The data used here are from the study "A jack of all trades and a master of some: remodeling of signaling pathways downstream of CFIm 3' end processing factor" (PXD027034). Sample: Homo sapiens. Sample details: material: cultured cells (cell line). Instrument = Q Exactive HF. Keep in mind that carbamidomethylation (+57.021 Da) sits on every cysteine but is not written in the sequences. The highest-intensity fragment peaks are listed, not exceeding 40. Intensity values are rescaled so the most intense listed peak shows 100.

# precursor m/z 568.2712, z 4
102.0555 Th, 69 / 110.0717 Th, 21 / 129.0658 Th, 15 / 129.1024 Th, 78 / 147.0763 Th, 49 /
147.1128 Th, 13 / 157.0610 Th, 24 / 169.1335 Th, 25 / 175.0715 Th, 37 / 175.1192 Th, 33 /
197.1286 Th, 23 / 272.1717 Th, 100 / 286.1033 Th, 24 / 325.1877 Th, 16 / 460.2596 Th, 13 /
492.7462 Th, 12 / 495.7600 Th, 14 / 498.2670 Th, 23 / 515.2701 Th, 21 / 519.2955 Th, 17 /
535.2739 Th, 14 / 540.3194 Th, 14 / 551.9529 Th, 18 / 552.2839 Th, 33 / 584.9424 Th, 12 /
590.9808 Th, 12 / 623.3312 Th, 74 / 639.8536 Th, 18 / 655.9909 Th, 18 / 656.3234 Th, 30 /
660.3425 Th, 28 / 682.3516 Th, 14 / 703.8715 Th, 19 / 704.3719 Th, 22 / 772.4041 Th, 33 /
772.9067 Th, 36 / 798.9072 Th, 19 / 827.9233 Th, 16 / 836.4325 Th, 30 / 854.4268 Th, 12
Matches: unknown